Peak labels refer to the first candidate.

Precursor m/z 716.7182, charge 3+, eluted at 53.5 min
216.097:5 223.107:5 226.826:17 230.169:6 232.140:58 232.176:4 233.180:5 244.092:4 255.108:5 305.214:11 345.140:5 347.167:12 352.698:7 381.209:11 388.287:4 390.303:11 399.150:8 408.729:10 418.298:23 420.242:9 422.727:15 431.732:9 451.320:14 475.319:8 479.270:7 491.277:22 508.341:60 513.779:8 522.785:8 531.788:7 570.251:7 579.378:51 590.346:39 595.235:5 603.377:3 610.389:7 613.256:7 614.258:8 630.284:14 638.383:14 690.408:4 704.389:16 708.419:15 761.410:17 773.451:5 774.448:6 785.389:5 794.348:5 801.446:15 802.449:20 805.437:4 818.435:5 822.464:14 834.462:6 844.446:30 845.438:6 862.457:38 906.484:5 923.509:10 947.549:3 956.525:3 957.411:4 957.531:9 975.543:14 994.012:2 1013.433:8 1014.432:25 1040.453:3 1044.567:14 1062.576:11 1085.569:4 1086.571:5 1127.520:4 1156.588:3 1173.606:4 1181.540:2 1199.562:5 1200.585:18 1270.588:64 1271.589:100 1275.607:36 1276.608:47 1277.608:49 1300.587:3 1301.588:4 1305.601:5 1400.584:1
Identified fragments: whole tag 305.214 | internal TNE 345.140 | b_1 420.242 | y_1 451.320 | b_2 491.277 | y_2 508.341 | y_3 579.378 | b_3 590.346 | y_4-H2O 690.408 | b_4 704.389 | y_4 708.419 | b_5 761.410 | y_5-NH3 805.437 | y_5 822.464 | a_6 834.462 | b_6-H2O 844.446 | b_6-NH3 845.438 | b_6 862.457 | y_6-NH3 906.484 | y_6 923.509 | a_7 947.549 | b_7-H2O 957.531 | b_7 975.543 | b_8-H2O 1044.567 | b_8 1062.576 | y_7 1086.571 | y_8-NH3 1156.588 | y_8 1173.606
Proposed peptides:
#1 [TMTpro]-DAVNGTISYTNEAGK[TMTpro] [very high]
Modifications: a TMTpro tag on the N-terminus and a TMTpro tag on K15 | Formula: C80[13C]14H152N20[15N]4O32 | Theoretical neutral mass: 2147.1356 Da | Precursor mass error: -1.3 ppm | Share of listed intensity explained: 36% | Observed mass: 2147.133 Da | Order not shown by the fragments: none
Likely interfering peptide: [TMTpro]-IGYYPGEDGR [z=2] - y_2 232.140 | y_3 347.167 | b_2 475.319 | y_6 630.284 | b_3 638.383 | b_4 801.446 | y_9 1013.433

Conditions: Digestion: trypsin. These spectra were measured on Orbitrap Fusion Lumos.